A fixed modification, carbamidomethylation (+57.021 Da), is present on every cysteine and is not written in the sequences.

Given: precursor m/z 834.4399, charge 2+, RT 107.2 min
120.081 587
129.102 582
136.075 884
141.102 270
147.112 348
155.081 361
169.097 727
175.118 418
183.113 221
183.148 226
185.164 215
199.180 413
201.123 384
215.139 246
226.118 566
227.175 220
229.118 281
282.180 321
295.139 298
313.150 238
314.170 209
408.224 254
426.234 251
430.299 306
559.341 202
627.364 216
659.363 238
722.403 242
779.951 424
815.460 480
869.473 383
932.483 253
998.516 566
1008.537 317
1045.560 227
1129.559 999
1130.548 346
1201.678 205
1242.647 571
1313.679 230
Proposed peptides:
#1 LSGPALMEFYEGLIK | 99%
Modified residues: none; Chemical formula: C78H122N16O22S; Calculated mass: 1666.8640 Da; Matched intensity: 69%; Backbone bonds with an ion: 10 of 14; Protein: phosphopyruvate hydratase (PANT1444_LOCUS16980, A0A7S0F5S4); Order not shown by the fragments: L1-S2, G3-P4, G12-I14
Matched peaks: 120.081 -> immonium F, 129.102 -> y1-H2O+, 136.075 -> immonium Y, 141.102 -> internal PA-CO, 147.112 -> y1+, 155.081 -> internal GP, 169.097 -> internal PA, 183.113 -> b2-H2O+, 199.180 -> internal LI-CO, 201.123 -> b2+, 226.118 -> internal GPA, 227.175 -> internal LI, 282.180 -> internal PAL, 313.150 -> internal SGPA, 408.224 -> b5-H2O+, 426.234 -> b5+, 430.299 -> y4+, 559.341 -> y5+, 722.403 -> y6+, 869.473 -> y7+, 998.516 -> y8+, 1129.559 -> y9+, 1242.647 -> y10+, 1313.679 -> y11+

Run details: Sample from Phaeocystis antarctica. Cleaved with trypsin. Recorded on Q Exactive.